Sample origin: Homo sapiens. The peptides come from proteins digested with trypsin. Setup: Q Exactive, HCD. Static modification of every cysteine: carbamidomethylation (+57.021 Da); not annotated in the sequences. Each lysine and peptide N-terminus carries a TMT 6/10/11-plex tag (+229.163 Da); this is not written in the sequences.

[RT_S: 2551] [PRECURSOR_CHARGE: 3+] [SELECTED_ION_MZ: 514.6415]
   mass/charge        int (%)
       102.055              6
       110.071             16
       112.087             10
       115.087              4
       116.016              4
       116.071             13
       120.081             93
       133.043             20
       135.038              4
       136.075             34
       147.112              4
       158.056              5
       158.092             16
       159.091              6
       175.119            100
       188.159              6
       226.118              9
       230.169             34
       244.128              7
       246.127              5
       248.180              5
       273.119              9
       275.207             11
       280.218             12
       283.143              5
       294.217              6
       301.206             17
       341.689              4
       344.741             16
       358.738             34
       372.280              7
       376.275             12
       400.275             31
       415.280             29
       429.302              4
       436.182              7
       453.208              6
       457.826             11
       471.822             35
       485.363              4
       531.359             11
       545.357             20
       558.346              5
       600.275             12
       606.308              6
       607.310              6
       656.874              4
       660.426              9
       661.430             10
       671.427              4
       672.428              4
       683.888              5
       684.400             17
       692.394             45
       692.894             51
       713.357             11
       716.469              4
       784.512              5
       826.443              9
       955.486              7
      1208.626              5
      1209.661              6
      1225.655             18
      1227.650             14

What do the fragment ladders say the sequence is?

The precursor's neutral mass is 1540.903 Da, given m/z 514.6415 and charge 3+.

Take water plus a proton (19.018) as the start and read the y series from the C-terminus:
y1 175.119: +156.101 = R
y3 453.208: +278.089 = a gap that may be D + Y, or F + M, or M + M(+15.99) (this step gives no order)
y4 600.275: +147.067 = F
y5 713.357: +113.082 = L/I
y6 826.443: +113.086 = L/I
y7 955.486: +129.043 = E
Difference between MH+ and the last y ion: 586.42 = K(+229.16) with the terminal +229.16

What the steps support is KELLF<278.089>R; they leave the rest open. Each L may be isoleucine.

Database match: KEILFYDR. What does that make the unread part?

278.089 Da is YD, whose residues add up to 278.090.
Whole peptide: calculated 1540.902 Da, measured 1540.903.

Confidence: 0.99
Explained peaks: 175.119 [y1], 453.208 [y3], 600.275 [y4], 713.357 [y5], 826.443 [y6], 955.486 [y7], 294.217 [b1++], 716.469 [b2], 358.738 [b2++], 415.280 [b3++], 471.822 [b4++], 545.357 [b5++], 684.400 [b7++], 158.092 [y1-NH3], 273.119 [y2-NH3], 436.182 [y3-NH3], 102.055 [Imm-E], 112.087 [Imm-R-NH3], 120.081 [Imm-F], 136.075 [Imm-Y], 230.169 [intact tag]